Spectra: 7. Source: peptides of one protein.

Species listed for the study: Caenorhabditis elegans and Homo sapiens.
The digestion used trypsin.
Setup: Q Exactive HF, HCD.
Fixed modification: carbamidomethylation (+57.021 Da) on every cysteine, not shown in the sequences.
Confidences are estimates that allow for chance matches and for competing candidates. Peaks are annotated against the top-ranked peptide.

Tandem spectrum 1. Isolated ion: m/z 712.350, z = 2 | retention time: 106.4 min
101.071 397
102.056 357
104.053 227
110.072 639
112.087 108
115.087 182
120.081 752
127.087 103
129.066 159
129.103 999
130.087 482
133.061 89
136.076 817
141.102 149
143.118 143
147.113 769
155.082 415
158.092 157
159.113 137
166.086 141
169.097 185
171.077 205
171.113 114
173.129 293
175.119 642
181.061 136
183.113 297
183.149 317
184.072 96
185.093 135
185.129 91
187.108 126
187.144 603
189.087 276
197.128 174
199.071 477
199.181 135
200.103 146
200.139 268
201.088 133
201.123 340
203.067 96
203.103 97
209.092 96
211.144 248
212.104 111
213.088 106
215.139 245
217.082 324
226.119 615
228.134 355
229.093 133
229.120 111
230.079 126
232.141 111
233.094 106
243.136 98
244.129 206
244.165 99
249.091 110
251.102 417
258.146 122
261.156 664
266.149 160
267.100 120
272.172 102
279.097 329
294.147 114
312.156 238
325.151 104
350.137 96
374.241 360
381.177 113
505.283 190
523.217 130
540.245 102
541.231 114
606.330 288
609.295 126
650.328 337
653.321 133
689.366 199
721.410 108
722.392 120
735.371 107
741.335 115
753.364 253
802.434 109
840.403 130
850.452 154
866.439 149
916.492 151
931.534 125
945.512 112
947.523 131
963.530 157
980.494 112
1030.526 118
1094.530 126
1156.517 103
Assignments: 102.056 (a1) | 104.053 (imm(M)) | 129.103 (y1-H2O) | 130.087 (y1-NH3) | 147.113 (y1) | 189.087 (a2) | 199.071 (b2-H2O) | 217.082 (b2) | 244.129 (y2-NH3) | 261.156 (y2) | 312.156 (b3-H2O) | 374.241 (y3) | 505.283 (y4) | 540.245 (b5-H2O) | 541.231 (b5-NH3) | 606.330 (y5) | 653.321 (b6-H2O) | 689.366 (y6-CH4SO) | 753.364 (y6) | 866.439 (y7) | 916.492 (y8-CH4SO) | 980.494 (y8) | 1094.530 (y9)
Peptide call: ESLNNLM[Oxidation]TMLNK
Certainty: 99%
Other contenders: none

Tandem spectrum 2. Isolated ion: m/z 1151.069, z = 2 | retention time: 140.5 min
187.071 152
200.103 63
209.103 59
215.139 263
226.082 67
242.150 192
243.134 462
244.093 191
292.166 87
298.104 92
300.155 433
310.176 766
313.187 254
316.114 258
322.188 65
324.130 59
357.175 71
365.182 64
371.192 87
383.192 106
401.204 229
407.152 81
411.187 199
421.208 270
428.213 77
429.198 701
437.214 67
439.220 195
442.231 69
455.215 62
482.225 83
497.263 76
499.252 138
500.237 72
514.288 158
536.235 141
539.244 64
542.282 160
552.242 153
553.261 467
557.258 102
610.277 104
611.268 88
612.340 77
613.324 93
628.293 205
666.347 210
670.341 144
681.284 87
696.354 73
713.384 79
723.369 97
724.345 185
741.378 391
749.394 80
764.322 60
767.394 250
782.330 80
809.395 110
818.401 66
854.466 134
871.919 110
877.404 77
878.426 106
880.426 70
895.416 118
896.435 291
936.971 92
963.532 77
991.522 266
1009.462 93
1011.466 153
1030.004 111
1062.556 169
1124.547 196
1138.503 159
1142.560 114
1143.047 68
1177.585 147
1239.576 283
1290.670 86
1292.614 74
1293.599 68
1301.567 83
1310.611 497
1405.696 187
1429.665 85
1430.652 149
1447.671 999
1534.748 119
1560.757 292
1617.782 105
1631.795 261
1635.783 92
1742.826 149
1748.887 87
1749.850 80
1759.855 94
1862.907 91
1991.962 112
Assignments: 187.071 (internal EG) | 200.103 (internal QA) | 209.103 (internal HA) | 215.139 (a2) | 226.082 (internal NE-H2O) | 242.150 (internal IQ) | 243.134 (b2) | 244.093 (internal NE) | 292.166 (y2-H2O) | 298.104 (internal EGE-H2O) | 300.155 (b3) | 310.176 (y2) | 313.187 (internal IQA) | 316.114 (internal EGE) | 322.188 (internal AIH) | 324.130 (internal HAD) | 357.175 (internal LNE) | 371.192 (internal EIQ) | 401.204 (a4) | 411.187 (b4-H2O) | 421.208 (y3-H2O) | 428.213 (internal GEIQ) | 429.198 (b4) | 437.214 (internal IHAD) | 439.220 (y3) | 442.231 (internal EIQA) | 514.288 (a5) | 536.235 (y4-NH3) | 542.282 (b5) | 553.261 (y4) | 666.347 (y5) | 670.341 (b6) | 713.384 (a7) | 723.369 (b7-H2O) | 724.345 (y12 2+) | 741.378 (b7) | 767.394 (y6) | 809.395 (b15-H2O 2+) | 818.401 (b15 2+) | 854.466 (b8) | 871.919 (y15-NH3 2+) | 878.426 (y7-H2O) | 880.426 (y15 2+) | 896.435 (y7) | 936.971 (y16 2+) | 963.532 (a9) | 991.522 (b9) | 1011.466 (y8) | 1030.004 (y18 2+) | 1062.556 (b10) | 1124.547 (y9) | 1142.560 (p-NH3 2+) | 1177.585 (b11) | 1239.576 (y10) | 1290.670 (b12) | 1310.611 (y11) | 1405.696 (b13) | 1429.665 (y12-H2O) | 1430.652 (y12-NH3) | 1447.671 (y12) | 1534.748 (b14) | 1560.757 (y13) | 1617.782 (b15-H2O) | 1631.795 (y14) | 1635.783 (b15) | 1742.826 (y15-NH3) | 1759.855 (y15) | 1862.907 (b17) | 1991.962 (b18)
Peptide call: LEGEIQAIHADLDETLNEYK
Certainty: 99%
Other contenders: none

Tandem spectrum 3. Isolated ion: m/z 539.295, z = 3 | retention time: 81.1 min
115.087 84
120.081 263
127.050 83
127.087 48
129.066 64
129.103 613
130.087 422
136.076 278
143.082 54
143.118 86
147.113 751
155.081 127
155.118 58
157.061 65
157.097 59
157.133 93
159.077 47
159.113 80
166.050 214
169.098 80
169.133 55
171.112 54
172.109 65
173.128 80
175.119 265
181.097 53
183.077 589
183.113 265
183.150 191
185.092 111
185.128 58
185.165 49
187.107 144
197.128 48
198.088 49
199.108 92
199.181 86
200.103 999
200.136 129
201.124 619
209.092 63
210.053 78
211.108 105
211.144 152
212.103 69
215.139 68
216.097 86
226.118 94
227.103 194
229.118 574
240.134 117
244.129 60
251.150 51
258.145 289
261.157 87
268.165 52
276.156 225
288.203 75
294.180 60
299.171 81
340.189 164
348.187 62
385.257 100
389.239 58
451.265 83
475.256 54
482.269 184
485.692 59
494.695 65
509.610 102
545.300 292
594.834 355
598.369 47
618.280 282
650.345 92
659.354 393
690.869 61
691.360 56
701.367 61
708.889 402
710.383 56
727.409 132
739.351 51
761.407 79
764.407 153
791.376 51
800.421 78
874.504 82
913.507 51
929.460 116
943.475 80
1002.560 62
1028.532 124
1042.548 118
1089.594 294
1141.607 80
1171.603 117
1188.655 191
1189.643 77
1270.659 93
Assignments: 129.103 (y1-H2O) | 130.087 (y1-NH3) | 147.113 (y1) | 172.109 (a2) | 183.077 (b2-NH3) | 200.103 (b2) | 258.145 (y2-H2O) | 276.156 (y2) | 299.171 (b3) | 389.239 (y3) | 545.300 (y9 2+) | 594.834 (y10 2+) | 650.345 (y11-H2O 2+) | 659.354 (y11 2+) | 708.889 (y12 2+) | 764.407 (y13-NH3 2+) | 874.504 (y7) | 1002.560 (y8) | 1089.594 (y9) | 1188.655 (y10)
Peptide call: AQVEVSQIRSEIEK
Certainty: 99%
Other contenders: none

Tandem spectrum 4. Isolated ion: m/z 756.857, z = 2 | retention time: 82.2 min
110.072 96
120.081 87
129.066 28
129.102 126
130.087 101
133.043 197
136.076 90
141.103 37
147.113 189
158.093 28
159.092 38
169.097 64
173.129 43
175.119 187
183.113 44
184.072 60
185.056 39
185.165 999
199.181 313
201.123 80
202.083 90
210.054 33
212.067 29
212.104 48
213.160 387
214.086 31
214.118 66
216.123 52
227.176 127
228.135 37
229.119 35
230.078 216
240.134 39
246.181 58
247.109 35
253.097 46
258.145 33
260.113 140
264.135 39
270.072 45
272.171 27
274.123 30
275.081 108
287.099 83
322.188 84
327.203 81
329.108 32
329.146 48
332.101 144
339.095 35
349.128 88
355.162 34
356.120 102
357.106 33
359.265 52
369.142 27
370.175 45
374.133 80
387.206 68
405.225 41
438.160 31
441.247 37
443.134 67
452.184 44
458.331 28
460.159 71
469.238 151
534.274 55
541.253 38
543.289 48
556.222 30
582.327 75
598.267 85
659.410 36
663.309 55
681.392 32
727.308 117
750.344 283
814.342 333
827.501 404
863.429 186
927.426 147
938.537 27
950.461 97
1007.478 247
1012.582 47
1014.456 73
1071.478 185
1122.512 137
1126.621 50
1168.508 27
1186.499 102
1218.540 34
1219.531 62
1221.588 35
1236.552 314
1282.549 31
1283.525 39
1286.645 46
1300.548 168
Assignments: 120.081 (imm(F)) | 158.093 (y1-NH3) | 175.119 (y1) | 185.165 (a2) | 213.160 (b2) | 240.134 (internal GSL-H2O) | 258.145 (internal GSL) | 287.099 (internal NDG) | 322.188 (y2) | 327.203 (b3) | 329.146 (internal VND) | 374.133 (internal NDGS) | 405.225 (y3-CH4SO) | 598.267 (y4) | 663.309 (y5-CH4SO) | 727.308 (y5) | 750.344 (y6-CH4SO) | 814.342 (y6) | 863.429 (y7-CH4SO) | 927.426 (y7) | 950.461 (y8-CH4SO) | 1007.478 (y9-CH4SO) | 1014.456 (y8) | 1071.478 (y9) | 1122.512 (y10-CH4SO) | 1186.499 (y10) | 1236.552 (y11-CH4SO) | 1282.549 (y11-H2O) | 1283.525 (y11-NH3) | 1300.548 (y11)
Peptide call: LVNDGSLSEEM[Oxidation]FR
Certainty: 99%
Other contenders: none
Probable second peptide in the scan: LICNGQPASNVLVK (2+, m/z 756.92): 147.113 (y1) | 227.176 (b2) | 246.181 (y2) | 359.265 (y3) | 387.206 (b3) | 458.331 (y4) | 659.410 (y6) | 827.501 (y8) | 1012.582 (y10) | 1126.621 (y11) | 1286.645 (y12)

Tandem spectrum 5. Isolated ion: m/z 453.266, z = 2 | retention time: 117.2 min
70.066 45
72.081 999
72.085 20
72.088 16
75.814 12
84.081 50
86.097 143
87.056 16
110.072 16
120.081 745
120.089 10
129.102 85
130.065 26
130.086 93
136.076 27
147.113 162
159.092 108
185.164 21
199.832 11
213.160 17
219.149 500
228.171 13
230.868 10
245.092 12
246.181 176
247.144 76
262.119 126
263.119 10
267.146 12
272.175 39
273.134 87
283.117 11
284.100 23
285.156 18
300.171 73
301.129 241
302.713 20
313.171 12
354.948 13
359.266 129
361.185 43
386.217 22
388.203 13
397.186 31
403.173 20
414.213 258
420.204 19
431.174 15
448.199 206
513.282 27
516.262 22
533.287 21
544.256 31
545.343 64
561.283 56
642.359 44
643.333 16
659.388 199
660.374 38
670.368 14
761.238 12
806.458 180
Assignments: 72.081 (imm(V)) | 84.081 (imm(K-NH3)) | 86.097 (imm(L/I)) | 87.056 (imm(N)) | 120.081 (imm(F)) | 129.102 (y1-H2O) | 130.086 (y1-NH3) | 147.113 (y1) | 159.092 (imm(W)) | 185.164 (internal LV-CO) | 213.160 (internal LV) | 219.149 (a2) | 228.171 (y2-H2O) | 246.181 (y2) | 247.144 (b2) | 262.119 (internal FN) | 272.175 (internal WL-CO) | 273.134 (internal NW-CO) | 300.171 (internal WL) | 301.129 (internal NW) | 359.266 (y3) | 361.185 (b3) | 414.213 (internal NWL) | 448.199 (internal FNW) | 513.282 (internal NWLV) | 545.343 (y4) | 561.283 (internal FNWL) | 642.359 (y5-NH3) | 659.388 (y5) | 806.458 (y6)
Peptide call: VFNWLVK
Certainty: 99%
Other contenders: none

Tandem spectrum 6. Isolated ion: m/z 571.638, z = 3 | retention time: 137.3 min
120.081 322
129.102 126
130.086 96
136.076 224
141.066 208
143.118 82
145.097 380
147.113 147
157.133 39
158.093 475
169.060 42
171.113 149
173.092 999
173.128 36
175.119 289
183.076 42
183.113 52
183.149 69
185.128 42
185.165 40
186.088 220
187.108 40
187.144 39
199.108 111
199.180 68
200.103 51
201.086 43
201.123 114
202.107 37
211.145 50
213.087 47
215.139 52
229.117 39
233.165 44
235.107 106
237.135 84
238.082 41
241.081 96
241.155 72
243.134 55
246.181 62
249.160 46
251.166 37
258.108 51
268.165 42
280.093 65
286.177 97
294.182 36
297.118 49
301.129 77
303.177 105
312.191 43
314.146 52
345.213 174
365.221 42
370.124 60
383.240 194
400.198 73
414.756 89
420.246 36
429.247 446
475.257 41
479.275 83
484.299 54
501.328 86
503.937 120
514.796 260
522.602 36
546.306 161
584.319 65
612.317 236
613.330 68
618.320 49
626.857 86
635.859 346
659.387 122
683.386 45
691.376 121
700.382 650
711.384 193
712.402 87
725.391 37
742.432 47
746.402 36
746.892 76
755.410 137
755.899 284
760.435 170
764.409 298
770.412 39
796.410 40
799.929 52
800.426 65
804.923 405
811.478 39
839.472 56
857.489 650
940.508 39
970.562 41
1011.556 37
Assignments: 158.093 (a2) | 169.060 (b2-NH3) | 175.119 (y1) | 186.088 (b2) | 251.166 (y4 2+) | 297.118 (b3-NH3) | 314.146 (b3) | 365.221 (y6 2+) | 414.756 (y7 2+) | 479.275 (y8 2+) | 484.299 (y4-NH3) | 501.328 (y4) | 514.796 (y9 2+) | 626.857 (y11-H2O 2+) | 635.859 (y11 2+) | 691.376 (y12-H2O 2+) | 700.382 (y12 2+) | 755.410 (y13-H2O 2+) | 755.899 (y13-NH3 2+) | 764.409 (y13 2+) | 799.929 (y14 2+) | 800.426 (y14 2+ iso1) | 811.478 (y7-NH3) | 1011.556 (y9-NH3)
Peptide call: NAQEELAEVVEGLRR
Certainty: 99%
Other contenders: none

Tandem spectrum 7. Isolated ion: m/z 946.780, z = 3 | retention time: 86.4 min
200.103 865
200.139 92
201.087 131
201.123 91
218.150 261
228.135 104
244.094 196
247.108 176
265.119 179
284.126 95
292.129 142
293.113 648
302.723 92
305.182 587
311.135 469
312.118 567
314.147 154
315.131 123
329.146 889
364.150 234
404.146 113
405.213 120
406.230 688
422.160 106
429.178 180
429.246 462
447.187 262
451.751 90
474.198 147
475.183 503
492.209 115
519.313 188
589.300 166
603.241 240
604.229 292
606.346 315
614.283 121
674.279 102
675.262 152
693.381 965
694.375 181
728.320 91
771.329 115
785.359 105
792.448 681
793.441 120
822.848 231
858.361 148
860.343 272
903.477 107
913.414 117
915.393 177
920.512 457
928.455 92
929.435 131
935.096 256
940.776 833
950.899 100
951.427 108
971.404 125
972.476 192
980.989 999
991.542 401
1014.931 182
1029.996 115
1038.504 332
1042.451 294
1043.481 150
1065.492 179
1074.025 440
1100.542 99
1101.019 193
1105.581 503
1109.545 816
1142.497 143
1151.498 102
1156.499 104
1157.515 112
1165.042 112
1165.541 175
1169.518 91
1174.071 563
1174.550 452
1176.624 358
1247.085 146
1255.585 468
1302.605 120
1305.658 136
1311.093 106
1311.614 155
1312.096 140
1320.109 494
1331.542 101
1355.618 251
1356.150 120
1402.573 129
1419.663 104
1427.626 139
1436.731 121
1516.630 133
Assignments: 200.103 (b2) | 200.139 (y2-H2O) | 201.087 (internal AE) | 201.123 (y2-NH3) | 218.150 (y2) | 228.135 (internal QV) | 244.094 (internal DQ) | 265.119 (internal EY-CO) | 293.113 (internal EY) | 305.182 (y3) | 311.135 (b3-H2O) | 312.118 (b3-NH3) | 314.147 (internal QAN) | 315.131 (internal DQA) | 329.146 (b3) | 364.150 (internal AEY) | 406.230 (y4) | 451.751 (y9-H2O 2+) | 474.198 (b4-H2O) | 475.183 (b4-NH3) | 492.209 (b4) | 519.313 (y5) | 603.241 (b5-H2O) | 604.229 (b5-NH3) | 606.346 (y6) | 674.279 (b6-H2O) | 675.262 (b6-NH3) | 693.381 (y7) | 792.448 (y8) | 822.848 (b15-H2O 2+) | 858.361 (b16-H2O 2+) | 860.343 (b8-H2O) | 903.477 (y9-NH3) | 915.393 (b17-H2O 2+) | 920.512 (y9) | 940.776 (p-H2O 3+) | 950.899 (b18-H2O 2+) | 972.476 (y19-NH3 2+) | 980.989 (y19 2+) | 991.542 (y10) | 1014.931 (b19-H2O 2+) | 1029.996 (y20-NH3 2+) | 1038.504 (y20 2+) | 1074.025 (y21 2+) | 1100.542 (y22-H2O 2+) | 1101.019 (y22-NH3 2+) | 1105.581 (y11) | 1109.545 (y22 2+) | 1151.498 (b22-H2O 2+) | 1165.042 (y23-H2O 2+) | 1165.541 (y23-NH3 2+) | 1174.071 (y23 2+) | 1176.624 (y12) | 1247.085 (y24-NH3 2+) | 1255.585 (y24 2+) | 1305.658 (y13) | 1311.093 (b25 2+) | 1311.614 (y25-NH3 2+) | 1320.109 (y25 2+) | 1331.542 (b12-NH3) | 1355.618 (y26 2+) | 1402.573 (b13-NH3) | 1419.663 (p 2+) | 1516.630 (b14-NH3)
Peptide call: QAEYEAADARDQANEANAQVSSLTSAK
Certainty: 99%
Other contenders: none

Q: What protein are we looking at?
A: Myosin-4 (unc-54, P02566, Caenorhabditis elegans).